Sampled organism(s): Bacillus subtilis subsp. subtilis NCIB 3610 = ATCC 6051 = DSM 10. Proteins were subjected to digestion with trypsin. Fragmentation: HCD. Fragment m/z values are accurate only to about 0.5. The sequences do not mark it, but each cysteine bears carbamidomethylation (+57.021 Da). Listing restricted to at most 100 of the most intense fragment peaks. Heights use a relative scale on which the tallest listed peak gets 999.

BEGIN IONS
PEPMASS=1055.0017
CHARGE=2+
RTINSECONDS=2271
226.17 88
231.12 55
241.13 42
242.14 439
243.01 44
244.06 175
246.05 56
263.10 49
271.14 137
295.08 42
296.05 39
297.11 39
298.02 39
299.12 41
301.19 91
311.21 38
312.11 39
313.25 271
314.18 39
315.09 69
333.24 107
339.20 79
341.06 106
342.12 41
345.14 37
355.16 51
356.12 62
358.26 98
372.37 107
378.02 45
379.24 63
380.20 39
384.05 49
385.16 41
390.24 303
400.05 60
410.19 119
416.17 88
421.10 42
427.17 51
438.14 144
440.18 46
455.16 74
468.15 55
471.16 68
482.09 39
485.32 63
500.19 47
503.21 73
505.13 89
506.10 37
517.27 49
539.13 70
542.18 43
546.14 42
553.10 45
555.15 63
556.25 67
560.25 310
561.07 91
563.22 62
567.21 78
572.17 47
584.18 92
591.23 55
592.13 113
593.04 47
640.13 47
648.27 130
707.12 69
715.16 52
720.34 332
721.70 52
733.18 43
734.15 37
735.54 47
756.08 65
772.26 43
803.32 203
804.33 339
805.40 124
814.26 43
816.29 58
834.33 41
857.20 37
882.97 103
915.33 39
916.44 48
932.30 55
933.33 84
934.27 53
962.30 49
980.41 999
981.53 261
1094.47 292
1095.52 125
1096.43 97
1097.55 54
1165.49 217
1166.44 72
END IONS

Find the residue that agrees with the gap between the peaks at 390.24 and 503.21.
Difference 112.97, in line with leucine or isoleucine (L/I) (residue mass 113.08).

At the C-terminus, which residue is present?
K, that is, lysine.

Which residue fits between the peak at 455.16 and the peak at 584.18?
Between the peaks lies a gap of 129.02, matching glutamate (E), for which the residue mass is 129.04.

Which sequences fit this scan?
ALGVNEGDTSANPYCGLGSVK
How sure: confident

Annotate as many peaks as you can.
- y9, 980.41
- b3, 242.14
- y7, 720.34
- y6, 560.25
- y4, 390.24
- y10, 1094.47
- a4, 313.25
- y9 isotope, 981.53
- y11, 1165.49
- b5-NH3, 438.14
- y10 isotope, 1095.52
- y3, 333.24
- b4, 341.06
- b6, 584.18
- y6 isotope, 561.07
- b6-NH3, 567.21
- b5, 455.16
- y5, 503.21
- y11 isotope, 1166.44
- y3-H2O, 315.09
- a6, 556.25
- y5-H2O, 485.32
- y2, 246.05
- a5, 427.17